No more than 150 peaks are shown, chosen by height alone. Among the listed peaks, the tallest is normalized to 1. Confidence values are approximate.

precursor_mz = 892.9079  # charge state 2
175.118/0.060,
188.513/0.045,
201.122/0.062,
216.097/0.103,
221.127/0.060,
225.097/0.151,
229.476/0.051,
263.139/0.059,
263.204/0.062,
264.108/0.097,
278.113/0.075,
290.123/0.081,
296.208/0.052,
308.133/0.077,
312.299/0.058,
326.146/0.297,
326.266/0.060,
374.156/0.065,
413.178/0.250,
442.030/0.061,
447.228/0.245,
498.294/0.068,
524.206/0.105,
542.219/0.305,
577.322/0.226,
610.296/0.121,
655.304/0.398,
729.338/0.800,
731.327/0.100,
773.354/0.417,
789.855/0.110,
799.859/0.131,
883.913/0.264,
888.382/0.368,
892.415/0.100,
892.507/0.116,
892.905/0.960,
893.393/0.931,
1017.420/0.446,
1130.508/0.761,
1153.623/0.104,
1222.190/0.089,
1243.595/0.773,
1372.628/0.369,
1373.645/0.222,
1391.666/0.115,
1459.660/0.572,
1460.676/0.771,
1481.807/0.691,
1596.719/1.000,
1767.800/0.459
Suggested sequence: STHSELLEDYYQSGR (confidence 0.99)
Molecular formula: C76H113N21O29
Theoretical neutral mass: 1783.8013 Da
Backbone bonds with an ion: 11 of 14
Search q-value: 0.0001
Observed mass: 1783.801 Da
Order not fixed by the main ion series: S1-T2, Q12-G14
Peak identities: 175.118 y1; 447.228 y4; 610.296 y5; 773.354 y6; 888.382 y7; 1017.420 y8; 1130.508 y9; 1243.595 y10; 1372.628 y11; 1459.660 y12; 1596.719 y13; 326.146 b3; 413.178 b4; 542.219 b5; 655.304 b6; 789.855 y13-H2O(2+); 308.133 b3-H2O; 524.206 b5-H2O; 883.913 p-H2O(2+); 892.905 p(2+); 216.097 int. QS; 225.097 int. HS; 1460.676 y12+i

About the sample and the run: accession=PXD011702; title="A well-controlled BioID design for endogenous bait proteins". Derived from Homo sapiens. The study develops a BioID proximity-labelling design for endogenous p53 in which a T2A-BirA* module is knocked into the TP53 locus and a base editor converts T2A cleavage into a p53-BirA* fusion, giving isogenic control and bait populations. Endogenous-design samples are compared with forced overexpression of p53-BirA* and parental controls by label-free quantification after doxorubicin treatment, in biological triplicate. Conditions of this sample: strain: HCT116; material: cells; treatment: doxorubicin and biotin; dose: doxorubicin 1 µM; biotin 50 µM; time: 24 h; medium: McCoy's 5A with dialyzed FBS; extract: streptavidin enrichment of biotinylated proteins. enzyme=trypsin. The measurements were made on Q Exactive. Fragment m/z values are singly charged equivalents where a charge could be assigned, and as recorded otherwise.